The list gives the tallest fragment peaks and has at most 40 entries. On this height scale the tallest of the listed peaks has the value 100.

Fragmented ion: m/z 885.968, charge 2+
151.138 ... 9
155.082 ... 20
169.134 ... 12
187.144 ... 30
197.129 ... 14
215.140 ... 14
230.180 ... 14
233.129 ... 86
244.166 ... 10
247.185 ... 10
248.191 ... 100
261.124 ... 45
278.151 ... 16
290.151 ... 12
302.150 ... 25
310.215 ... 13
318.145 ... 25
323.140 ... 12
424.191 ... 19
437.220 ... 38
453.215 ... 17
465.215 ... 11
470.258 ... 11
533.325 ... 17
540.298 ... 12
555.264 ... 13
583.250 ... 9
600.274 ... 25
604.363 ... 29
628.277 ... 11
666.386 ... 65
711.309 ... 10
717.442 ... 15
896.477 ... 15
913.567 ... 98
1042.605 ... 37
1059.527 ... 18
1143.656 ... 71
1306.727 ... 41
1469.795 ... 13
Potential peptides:
* FGPYYTEPVIAGLDPK[Label:2H(4)] (high)
Mods: a SILAC label on K16 | Molecular formula: C85H119[2H]4N17O24 | Monoisotopic mass: 1769.9178 Da | Intensity explained: 71% | Cleavages seen: 10 of 15 | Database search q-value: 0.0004 | Taxon: Homo sapiens | Measured neutral mass: 1769.921 Da
Matched peaks: 151.138 y1 | 155.082 internal-GP | 169.134 internal-PV-28 | 197.129 internal-PV | 230.180 y2-18 | 233.129 internal-PY-28 | 248.191 y2 | 261.124 internal-PY | 302.150 b3 | 310.215 internal-PVI | 318.145 internal-GPY | 437.220 a4 | 465.215 b4 | 533.325 y5 | 604.363 y6 | 628.277 b5 | 711.309 b6-18 | 717.442 y7 | 913.567 y9 | 1042.605 y10 | 1143.656 y11 | 1306.727 y12 | 1469.795 y13

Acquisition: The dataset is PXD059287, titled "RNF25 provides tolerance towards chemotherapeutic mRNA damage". The specimen is from Homo sapiens. SILAC HAP1 lysates (RIPA, 500 mM NaCl, sonication) pooled 1:1:1, acetone precipitated, trypsin digested; diGly antibody or TiO2 enrichment, SCX fractionation, StageTips; nanoLC C18 55 cm, DDA top15 HCD on Orbitrap. Conditions of this sample: strain: HAP1; material: cells; dose: 5 µM; time: 4 hours; extract: diGly (ubiquitin remnant) peptide enrichment. Proteolysis: trypsin. Instrument and fragmentation method: Q Exactive Plus, HCD.